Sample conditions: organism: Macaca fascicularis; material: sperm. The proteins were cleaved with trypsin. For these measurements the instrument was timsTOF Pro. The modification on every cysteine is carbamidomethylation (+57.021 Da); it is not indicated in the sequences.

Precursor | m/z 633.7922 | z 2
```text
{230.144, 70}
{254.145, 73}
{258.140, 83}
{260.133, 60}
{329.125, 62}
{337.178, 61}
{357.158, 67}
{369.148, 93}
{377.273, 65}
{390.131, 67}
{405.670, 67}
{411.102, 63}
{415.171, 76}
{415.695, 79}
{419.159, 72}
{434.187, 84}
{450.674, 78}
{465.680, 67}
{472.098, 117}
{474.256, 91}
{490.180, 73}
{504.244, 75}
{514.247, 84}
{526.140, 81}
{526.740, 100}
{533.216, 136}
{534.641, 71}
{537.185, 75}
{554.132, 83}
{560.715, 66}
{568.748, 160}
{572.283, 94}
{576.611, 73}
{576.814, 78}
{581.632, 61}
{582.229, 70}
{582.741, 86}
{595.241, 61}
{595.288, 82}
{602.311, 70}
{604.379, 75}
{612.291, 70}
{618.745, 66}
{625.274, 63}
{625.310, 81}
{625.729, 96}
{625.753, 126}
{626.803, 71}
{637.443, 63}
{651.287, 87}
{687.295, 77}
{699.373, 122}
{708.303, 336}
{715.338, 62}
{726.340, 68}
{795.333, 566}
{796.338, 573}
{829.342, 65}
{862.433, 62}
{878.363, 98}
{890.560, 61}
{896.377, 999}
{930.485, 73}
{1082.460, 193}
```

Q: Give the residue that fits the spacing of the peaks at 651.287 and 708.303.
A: The gap equals 57.016 and corresponds to glycine (G), which has a residue mass of 57.021.

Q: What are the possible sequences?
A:
  LAWTSGTNCTR [99%]

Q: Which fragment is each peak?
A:
896.377: y8
796.338: y7 M+1
795.333: y7
708.303: y6
1082.460: y9
533.216: y4-17
878.363: y8-18
651.287: y5
625.274: precursor-17^2

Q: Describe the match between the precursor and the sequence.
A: Calculated m/z 633.7984 implies an error of -9.8 ppm.